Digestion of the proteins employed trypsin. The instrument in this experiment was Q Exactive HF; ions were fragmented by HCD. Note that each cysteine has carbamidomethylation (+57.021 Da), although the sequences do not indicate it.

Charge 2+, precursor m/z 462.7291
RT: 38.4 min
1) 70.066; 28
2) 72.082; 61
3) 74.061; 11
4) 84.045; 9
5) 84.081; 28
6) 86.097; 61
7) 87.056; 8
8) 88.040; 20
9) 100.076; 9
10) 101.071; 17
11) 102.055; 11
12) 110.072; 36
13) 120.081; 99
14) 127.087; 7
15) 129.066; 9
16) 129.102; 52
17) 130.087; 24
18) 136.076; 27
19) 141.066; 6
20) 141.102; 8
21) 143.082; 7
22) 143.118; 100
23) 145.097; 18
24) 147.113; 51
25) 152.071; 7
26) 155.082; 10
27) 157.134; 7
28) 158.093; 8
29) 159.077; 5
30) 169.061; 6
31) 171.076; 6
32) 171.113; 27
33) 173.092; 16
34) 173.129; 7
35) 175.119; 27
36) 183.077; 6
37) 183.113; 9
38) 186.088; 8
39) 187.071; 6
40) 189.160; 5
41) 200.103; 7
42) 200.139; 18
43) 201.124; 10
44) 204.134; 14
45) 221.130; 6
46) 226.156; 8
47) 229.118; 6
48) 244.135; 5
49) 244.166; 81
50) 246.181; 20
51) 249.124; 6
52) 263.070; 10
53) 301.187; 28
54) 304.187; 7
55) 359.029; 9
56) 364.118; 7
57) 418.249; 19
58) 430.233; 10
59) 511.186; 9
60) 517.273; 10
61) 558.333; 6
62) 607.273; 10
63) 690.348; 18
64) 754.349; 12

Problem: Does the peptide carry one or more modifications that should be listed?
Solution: Yes. What should be reported: oxidation on M5.

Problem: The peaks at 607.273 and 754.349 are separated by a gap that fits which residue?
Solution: Subtraction gives 147.076, which matches the residue mass of phenylalanine (F) (147.068).

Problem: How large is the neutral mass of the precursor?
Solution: 923.444 Da, where the mass equals 2 times (m/z − 1.00728).

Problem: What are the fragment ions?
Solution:
147.11	y1 +K
244.17	y2 +P
607.27	y5 +TM(+15.99)D
754.35	y6 +F
171.11	b2 +AV
129.10	y1-H2O
130.09	y1-NH3
226.16	y2-H2O
690.35	y6-CH4SO
143.12	a2
221.13	internal-FT-CO
249.12	internal-FT
263.07	internal-M(+15.99)D
364.12	internal-TM(+15.99)D
511.19	internal-FTM(+15.99)D
70.07	immonium P
72.08	immonium V
74.06	immonium T
84.08	immonium K-NH3
88.04	immonium D
120.08	immonium F

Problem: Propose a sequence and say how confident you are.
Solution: AVFTM(+15.99)DPK
Assignment confidence: highly likely

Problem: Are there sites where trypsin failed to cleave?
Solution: The peptide contains none.